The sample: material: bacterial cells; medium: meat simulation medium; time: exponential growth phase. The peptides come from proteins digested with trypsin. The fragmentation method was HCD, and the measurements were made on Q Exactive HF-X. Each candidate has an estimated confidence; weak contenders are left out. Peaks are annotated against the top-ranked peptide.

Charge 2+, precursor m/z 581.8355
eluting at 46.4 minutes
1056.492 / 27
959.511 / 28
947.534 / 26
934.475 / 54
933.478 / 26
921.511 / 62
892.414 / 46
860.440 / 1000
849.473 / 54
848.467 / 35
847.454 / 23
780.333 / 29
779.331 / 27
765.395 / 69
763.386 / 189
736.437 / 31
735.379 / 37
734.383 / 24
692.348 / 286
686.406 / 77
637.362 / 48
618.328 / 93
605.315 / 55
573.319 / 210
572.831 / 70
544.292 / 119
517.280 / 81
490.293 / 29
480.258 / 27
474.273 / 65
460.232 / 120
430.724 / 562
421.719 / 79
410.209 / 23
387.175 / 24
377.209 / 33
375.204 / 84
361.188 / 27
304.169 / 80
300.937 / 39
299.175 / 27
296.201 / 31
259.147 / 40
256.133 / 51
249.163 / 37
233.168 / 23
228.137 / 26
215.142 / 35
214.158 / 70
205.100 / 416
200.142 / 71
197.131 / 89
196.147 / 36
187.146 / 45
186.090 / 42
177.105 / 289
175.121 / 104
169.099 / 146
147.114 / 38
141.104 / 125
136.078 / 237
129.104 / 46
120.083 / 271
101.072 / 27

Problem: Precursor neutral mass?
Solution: Computed: 1161.656 Da. Method: (m/z − 1.00728) × 2.

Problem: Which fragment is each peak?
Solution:
ion	m/z
y1+	147.11
y3+	377.21
y4+	490.29
y5+	637.36
y6+	736.44
y8+	921.51
b3+	299.18
y1-H2O+	129.10
b4-NH3+	410.21
a1+	101.07
a2+	214.16
parent-H2O++	572.83
parent-NH3++	573.32
imm(F)	120.08

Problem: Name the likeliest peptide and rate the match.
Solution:
1. QIGQVFLTEK, high, 99%
Likely also present: GFVPASMVAER/2 at m/z 582.31, with y1+ 175.12, b2+ 205.10, b3+ 304.17, y3+ 375.20, y4+ 474.27, y5+ 605.32, y6+ 692.35, y7+ 763.39, b9+ 860.44, y9+ 959.51